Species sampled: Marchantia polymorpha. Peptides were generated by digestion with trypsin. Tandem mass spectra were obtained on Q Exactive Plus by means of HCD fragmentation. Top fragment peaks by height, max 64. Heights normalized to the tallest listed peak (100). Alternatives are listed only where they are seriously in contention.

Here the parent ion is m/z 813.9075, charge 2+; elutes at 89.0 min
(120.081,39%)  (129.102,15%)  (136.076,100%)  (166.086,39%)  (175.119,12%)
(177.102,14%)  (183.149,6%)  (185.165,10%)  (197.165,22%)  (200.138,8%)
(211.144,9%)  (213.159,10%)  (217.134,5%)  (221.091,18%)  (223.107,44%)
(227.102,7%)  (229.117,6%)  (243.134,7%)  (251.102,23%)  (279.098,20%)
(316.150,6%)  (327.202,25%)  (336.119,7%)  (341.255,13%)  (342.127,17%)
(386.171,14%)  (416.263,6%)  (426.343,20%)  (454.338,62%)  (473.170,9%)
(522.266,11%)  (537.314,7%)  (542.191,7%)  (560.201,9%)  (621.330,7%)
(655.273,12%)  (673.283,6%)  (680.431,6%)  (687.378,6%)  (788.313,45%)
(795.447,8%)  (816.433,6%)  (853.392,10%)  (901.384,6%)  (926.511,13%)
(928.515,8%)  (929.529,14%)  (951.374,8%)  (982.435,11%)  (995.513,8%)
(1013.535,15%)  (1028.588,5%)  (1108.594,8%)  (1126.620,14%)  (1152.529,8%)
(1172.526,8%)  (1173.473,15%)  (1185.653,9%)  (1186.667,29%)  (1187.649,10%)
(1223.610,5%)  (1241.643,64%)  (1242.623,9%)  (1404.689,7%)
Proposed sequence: KVLLPEDMSIDYGF
Est. probability: 99%
PTMs: none | Formula: C75H115N15O23S | Calculated mass: 1625.8011 Da | Share of listed intensity explained: 65% | Bond coverage: 10 of 13 | From protein: GUN4-like domain-containing protein (Mp_6g06740, A0AAF6BP93) | Taxon: Marchantia polymorpha | Order not shown by the fragments: K1-L3, P5-E6
Peaks accounted for: 136.076 = imm Y, 1241.643 = b11, 454.338 = b4, 223.107 = y2, 166.086 = y1, 120.081 = imm F, 251.102 = int(DY-CO), 426.343 = a4, 279.098 = int(DY), 221.091 = int(YG), 342.127 = int(PED), 1013.535 = b9, 1173.473 = y10, 386.171 = y3, 1126.620 = b10, 341.255 = b3, 926.511 = b8, 213.159 = int(VL), 185.165 = int(VL-CO), 211.144 = b2-NH3, 560.201 = int(PEDMS), 473.170 = int(PEDM), 795.447 = b7, 995.513 = b9-H2O, 1108.594 = b10-H2O, 621.330 = b11++, 1404.689 = b12, 227.102 = int(PE), 336.119 = int(DYG), 316.150 = int(SID), 229.117 = int(ID), 673.283 = int(PEDMSI), 680.431 = b6